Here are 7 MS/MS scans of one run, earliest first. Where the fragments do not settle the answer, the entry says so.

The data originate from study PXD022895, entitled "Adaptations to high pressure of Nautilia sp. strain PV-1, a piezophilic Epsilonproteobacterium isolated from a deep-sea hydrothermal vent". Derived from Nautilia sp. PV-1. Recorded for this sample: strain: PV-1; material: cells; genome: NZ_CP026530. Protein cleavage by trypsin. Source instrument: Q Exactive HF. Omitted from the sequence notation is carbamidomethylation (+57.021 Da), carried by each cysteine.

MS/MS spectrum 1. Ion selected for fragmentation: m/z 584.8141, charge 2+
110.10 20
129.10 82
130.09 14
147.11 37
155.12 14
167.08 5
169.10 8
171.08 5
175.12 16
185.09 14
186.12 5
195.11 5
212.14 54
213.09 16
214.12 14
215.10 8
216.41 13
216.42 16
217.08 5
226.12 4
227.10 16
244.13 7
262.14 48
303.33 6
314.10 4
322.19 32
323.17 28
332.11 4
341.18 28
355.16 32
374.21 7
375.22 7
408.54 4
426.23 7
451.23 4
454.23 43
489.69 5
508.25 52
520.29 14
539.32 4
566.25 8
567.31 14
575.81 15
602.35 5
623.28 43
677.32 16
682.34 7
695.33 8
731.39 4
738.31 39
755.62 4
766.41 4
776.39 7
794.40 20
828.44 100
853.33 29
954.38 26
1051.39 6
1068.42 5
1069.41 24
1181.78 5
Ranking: {"[Delta:H(2)C(2)]-EGKPEQVIDK": "30%"}
Assigned peaks:
  129.10 y1-H2O+
  130.09 y1-NH3+
  147.11 y1+
  185.09 a2+
  213.09 b2+
  244.13 y2-H2O+
  262.14 y2+
  323.17 b3-H2O+
  341.18 b3+
  355.16 internal PEQ
  375.22 y3+
  454.23 internal PEQV
  567.31 internal PEQVI
  575.81 parent-H2O++
  602.35 y5+
  677.32 b6-H2O+
  682.34 internal PEQVID
  695.33 b6+
  731.39 y6+
  766.41 a7+
  776.39 b7-H2O+
  794.40 b7+
  828.44 y7+

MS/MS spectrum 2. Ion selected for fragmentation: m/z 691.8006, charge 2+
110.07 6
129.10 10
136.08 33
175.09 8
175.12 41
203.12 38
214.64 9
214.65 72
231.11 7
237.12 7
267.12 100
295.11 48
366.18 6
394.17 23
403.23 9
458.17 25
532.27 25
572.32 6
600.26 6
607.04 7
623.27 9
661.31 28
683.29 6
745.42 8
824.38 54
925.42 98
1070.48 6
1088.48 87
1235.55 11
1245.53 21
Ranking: unidentified

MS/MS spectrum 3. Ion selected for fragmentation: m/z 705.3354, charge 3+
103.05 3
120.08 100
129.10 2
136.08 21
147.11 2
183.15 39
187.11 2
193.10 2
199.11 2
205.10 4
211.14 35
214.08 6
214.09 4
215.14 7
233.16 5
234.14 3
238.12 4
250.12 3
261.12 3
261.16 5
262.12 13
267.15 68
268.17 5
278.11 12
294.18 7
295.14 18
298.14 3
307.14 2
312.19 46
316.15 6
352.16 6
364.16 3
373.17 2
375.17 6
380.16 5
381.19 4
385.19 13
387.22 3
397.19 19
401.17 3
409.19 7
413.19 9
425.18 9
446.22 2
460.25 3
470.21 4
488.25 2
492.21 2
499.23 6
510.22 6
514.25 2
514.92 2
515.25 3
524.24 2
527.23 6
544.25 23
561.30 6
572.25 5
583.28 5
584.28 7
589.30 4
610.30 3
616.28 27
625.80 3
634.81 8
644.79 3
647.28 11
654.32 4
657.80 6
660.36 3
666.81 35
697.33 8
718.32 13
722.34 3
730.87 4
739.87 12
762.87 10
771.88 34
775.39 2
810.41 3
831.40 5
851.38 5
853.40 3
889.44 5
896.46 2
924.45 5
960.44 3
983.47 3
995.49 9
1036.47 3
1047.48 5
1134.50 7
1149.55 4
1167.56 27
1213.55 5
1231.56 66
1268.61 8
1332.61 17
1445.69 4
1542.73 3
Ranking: {"FFGGYPITPSSE[Methyl]VAHEM[Oxidation]SK": "45%"}
Assigned peaks:
  120.08 imm F
  129.10 y1-H2O+
  136.08 imm Y
  147.11 y1+
  183.15 internal PI-CO
  199.11 internal TP
  205.10 internal FG
  211.14 internal PI
  215.14 internal IT
  234.14 y2+
  261.12 internal YP
  262.12 internal FGG
  267.15 a2+
  278.11 internal GGY
  294.18 internal PIT-H2O
  295.14 b2+
  312.19 internal PIT
  352.16 b3+
  373.17 internal TPSS
  375.17 internal GGYP
  381.19 a4+
  409.19 b4+
  425.18 internal FGGY
  446.22 y4-CH4SO+
  492.21 y4-H2O+
  510.22 y4+
  514.25 internal PSSE[Methyl]V
  524.24 y9++
  544.25 a5+
  572.25 b5+
  583.28 y5-CH4SO+
  584.28 y11-CH4SO++
  616.28 y11++
  634.81 y12-CH4SO++
  647.28 y5+
  654.32 y6-CH4SO+
  657.80 y12-H2O++
  666.81 y12++
  718.32 y6+
  739.87 y14-CH4SO++
  762.87 y14-H2O++
  771.88 y14++
  853.40 y15++
  960.44 y8+
  983.47 y9-CH4SO+
  1047.48 y9+
  1134.50 y10+
  1167.56 y11-CH4SO+
  1213.55 y11-H2O+
  1231.56 y11+
  1268.61 y12-CH4SO+
  1332.61 y12+
  1445.69 y13+
  1542.73 y14+

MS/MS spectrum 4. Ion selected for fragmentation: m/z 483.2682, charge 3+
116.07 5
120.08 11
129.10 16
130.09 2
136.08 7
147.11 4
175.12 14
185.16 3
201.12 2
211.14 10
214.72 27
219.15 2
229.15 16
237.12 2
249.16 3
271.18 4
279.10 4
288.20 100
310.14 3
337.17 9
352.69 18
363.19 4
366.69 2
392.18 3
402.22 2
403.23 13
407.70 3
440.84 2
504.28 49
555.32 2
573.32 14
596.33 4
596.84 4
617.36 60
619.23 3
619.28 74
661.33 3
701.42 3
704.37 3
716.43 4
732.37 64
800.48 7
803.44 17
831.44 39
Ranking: {"AFRD[Methyl]DLVITDLR": "35%", "AFRDD[Methyl]LVITDLR": "35%", "AFR[Methyl]DDLVITDLR": "20%"}
The peaks do not settle the modification site.
Source protein: Porphobilinogen deaminase (hemC, B9L8M3)
Assigned peaks, taking the likeliest candidate:
  120.08 imm F
  175.12 y1+
  271.18 y2-NH3+
  288.20 y2+
  310.14 b5++
  366.69 b6++
  403.23 y3+
  407.70 b7-NH3++
  504.28 y4+
  617.36 y5+
  619.28 b5+
  704.37 a6+
  716.43 y6+
  732.37 b6+
  803.44 a7+
  831.44 b7+

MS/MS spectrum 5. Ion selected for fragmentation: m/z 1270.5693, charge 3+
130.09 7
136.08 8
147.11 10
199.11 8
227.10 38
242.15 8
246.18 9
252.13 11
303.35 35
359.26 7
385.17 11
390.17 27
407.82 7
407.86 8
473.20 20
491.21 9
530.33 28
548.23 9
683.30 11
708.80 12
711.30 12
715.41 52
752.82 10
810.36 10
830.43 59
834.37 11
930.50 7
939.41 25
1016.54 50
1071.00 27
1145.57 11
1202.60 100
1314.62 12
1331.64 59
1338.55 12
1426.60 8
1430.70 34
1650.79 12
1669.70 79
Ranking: {"[Acetyl]-NLDNPTHPYDETTEPEYTGYVEGESVDGQGNIVK": "25%"}
Assigned peaks:
  130.09 y1-NH3+
  136.08 imm Y
  147.11 y1+
  199.11 internal PT
  227.10 internal EP
  242.15 a2+
  246.18 y2+
  252.13 b2-H2O+
  359.26 y3+
  385.17 b3+
  390.17 internal PEY
  491.21 internal PEYT
  530.33 y5+
  548.23 internal PEYTG
  711.30 b12-H2O++
  715.41 y7+
  830.43 y8+
  834.37 b7+
  1016.54 y10+
  1071.00 y20++
  1145.57 y11+
  1202.60 y12+
  1314.62 y13-NH3+
  1331.64 y13+
  1338.55 b11+
  1430.70 y14+
  1650.79 y16+
  1669.70 b14+

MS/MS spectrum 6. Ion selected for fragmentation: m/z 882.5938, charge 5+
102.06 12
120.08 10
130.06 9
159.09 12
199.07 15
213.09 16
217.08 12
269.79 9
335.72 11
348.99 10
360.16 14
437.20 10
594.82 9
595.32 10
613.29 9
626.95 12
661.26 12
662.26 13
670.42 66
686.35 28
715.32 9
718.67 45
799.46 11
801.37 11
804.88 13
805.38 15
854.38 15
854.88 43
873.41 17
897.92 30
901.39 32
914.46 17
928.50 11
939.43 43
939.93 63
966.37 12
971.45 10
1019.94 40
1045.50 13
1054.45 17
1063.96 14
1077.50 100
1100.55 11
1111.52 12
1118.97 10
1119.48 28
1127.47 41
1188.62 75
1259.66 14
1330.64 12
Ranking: {"FNQHTSWPVQAGHGCIGCSEPDFWDSM[Oxidation]APYEEPLANKK isolated at M+2": "90%"}
Intensity explained: 79% | Bond coverage: 14 of 37 | Source protein: Quinone-reactive Ni/Fe-hydrogenase small chain (NAMH_0574, B9L8N2)
Assigned peaks:
  102.06 imm E
  120.08 imm F
  159.09 imm W
  199.07 internal SE-H2O
  213.09 internal PD
  217.08 internal SE
  335.72 y6++
  360.16 internal PDF
  594.82 y10++
  595.32 y10++ iso1
  613.29 b10++
  661.26 internal PDFWD
  662.26 internal PDFWD iso1
  670.42 y6+
  715.32 b6+
  718.67 y18+++
  799.46 y7+
  804.88 y14++
  805.38 y14++ iso1
  854.38 b15++
  854.88 b15++ iso1
  897.92 y15++
  901.39 b7+
  928.50 y8+
  939.43 b17++
  939.93 b17++ iso1
  971.45 y16++
  1045.50 y18-CH4SO++
  1054.45 b19-NH3++
  1077.50 y18++
  1118.97 b20-NH3++
  1119.48 b20-NH3++ iso1
  1127.47 b20++
  1188.62 y10+
  1259.66 y11+

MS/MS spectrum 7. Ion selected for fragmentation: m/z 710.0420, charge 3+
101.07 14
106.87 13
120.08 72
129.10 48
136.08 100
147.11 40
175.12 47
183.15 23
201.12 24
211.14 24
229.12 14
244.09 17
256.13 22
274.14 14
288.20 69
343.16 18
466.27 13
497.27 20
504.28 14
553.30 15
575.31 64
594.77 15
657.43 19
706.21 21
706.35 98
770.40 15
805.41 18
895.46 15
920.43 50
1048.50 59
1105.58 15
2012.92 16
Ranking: {"TATIQGPTPLVGADVMATDLR isolated at M+1": "90%"}
Intensity explained: 57% | Bond coverage: 9 of 20 | Source protein: UDP-N-acetylglucosamine 1-carboxyvinyltransferase (murA, B9L9J9)
Assigned peaks:
  101.07 imm Q
  175.12 y1+
  183.15 internal PL-CO
  201.12 internal DL-CO
  211.14 internal PL
  229.12 internal DL
  244.09 internal GAD
  256.13 b3-H2O+
  274.14 b3+
  288.20 y2+
  343.16 internal VGAD
  497.27 b5-H2O+
  504.28 y4+
  553.30 internal PLVGAD
  575.31 y5+
  706.35 y6+
  770.40 b8+
  805.41 y7+
  1048.50 y10+